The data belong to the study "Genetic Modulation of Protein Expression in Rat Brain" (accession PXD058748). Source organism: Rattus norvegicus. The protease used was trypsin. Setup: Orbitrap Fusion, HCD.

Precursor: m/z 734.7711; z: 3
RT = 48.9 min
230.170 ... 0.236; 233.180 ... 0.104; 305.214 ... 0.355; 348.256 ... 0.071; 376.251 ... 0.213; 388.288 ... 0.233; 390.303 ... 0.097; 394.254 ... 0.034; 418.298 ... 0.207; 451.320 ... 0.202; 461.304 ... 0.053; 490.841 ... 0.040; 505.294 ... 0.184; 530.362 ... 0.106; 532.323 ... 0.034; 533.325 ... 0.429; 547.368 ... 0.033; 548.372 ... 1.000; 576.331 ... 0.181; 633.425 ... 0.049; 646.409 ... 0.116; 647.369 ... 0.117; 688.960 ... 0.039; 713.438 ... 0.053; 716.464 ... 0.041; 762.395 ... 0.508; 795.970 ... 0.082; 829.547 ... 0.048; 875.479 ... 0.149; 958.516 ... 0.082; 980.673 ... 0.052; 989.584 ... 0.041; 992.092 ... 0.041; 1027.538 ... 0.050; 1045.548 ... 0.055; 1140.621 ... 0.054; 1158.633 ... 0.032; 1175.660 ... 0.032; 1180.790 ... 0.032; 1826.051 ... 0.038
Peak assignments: y1 +K[TMTpro] at 451.320 | y2 +P at 548.372 | y3 +K[TMTpro] at 980.673 | y3(2+) at 490.841 | y5 +SL at 1180.790 | b1 +[TMTpro]-A at 376.251 | b2 +E at 505.294 | b3 +A at 576.331 | b4 +A at 647.369 | b5 +D at 762.395 | b6 +L at 875.479 | y2-H2O at 530.362 | b7-CH4SO at 958.516 | b8-CH4SO at 1045.548 | b9-CH4SO at 1158.633 | a1 at 348.256 | parent-CH4SO(3+) at 713.438 | internal SLK[TMTpro] at 633.425 | tag ion at 305.214
Putative IDs:
* [TMTpro]-AEAADLM[Oxidation]SLK[TMTpro]PK[TMTpro] | high
Formula: C79[13C]21H171N17[15N]6O28S
Error: +0.2 ppm
Matched intensity: 63%
Backbone bonds with an ion: 10 of 11
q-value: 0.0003
Precursor neutral mass: 2201.291 Da